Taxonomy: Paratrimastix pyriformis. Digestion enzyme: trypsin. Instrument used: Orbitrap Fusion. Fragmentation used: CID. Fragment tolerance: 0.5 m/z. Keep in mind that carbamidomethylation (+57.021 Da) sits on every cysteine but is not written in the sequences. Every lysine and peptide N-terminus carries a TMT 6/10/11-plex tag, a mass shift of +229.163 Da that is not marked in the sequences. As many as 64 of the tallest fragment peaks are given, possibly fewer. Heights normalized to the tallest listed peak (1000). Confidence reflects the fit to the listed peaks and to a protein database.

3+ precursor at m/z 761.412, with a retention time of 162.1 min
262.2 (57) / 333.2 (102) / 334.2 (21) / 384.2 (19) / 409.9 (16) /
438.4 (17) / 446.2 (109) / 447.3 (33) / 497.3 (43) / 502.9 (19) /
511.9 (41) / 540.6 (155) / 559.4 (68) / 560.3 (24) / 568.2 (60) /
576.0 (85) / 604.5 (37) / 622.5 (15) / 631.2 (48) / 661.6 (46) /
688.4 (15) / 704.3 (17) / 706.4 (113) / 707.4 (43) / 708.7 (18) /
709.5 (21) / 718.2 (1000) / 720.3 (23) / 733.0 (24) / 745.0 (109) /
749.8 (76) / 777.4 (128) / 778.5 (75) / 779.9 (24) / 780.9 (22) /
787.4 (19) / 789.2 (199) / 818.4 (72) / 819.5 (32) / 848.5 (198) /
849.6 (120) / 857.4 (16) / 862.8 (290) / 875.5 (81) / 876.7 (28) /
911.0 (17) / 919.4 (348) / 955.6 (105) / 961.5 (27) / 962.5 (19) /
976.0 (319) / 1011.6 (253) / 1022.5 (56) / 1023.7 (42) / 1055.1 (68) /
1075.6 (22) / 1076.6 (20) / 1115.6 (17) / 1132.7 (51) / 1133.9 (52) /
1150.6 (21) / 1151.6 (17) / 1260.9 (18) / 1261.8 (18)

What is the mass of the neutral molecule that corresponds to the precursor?
The calculation (m/z − 1.00728) × 3 returns 2281.214 Da.

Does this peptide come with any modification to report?
No, nothing to report.

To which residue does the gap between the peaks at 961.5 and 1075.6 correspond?
The difference is 114.1, which corresponds to asparagine (N), residue mass 114.0.

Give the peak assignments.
{"y2": 262.2, "y3": 333.2, "y4": 446.2, "y5": 559.4, "y6": 706.4, "y7": 777.4, "y8": 848.5, "y9": 961.5, "y10": 1075.6, "y11": 1132.7, "y15^2+": 733.0, "b5": 818.4, "b6": 875.5, "b7": 1022.5, "b8^2+": 540.6, "b9": 1150.6, "b9^2+": 576.0, "b10^2+": 604.5, "b12^2+": 718.2, "b14^2+": 789.2, "b15^2+": 862.8, "b16^2+": 919.4, "b17^2+": 976.0, "b14-18^2+": 779.9, "y4 isotope": 447.3, "y5 isotope": 560.3, "y6 isotope": 707.4, "y7 isotope": 778.5, "b5 isotope": 819.5, "y8 isotope": 849.6, "b6 isotope": 876.7, "y9 isotope": 962.5, "b7 isotope": 1023.7, "b9 isotope": 1151.6}

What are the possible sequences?
TVCEVGFGAGNLAAFLLASR 99%

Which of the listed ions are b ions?
b5, b6, b7, b8, b9, b10, b12, b14, b15, b16 and b17.

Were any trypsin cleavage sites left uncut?
No.

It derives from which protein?
Class I SAM-dependent methyltransferase (PAPYR_8574, A0ABQ8UD19), residues 145 to 164.

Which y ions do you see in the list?
y2, y3, y4, y5, y6, y7, y8, y9, y10, y11 and y15.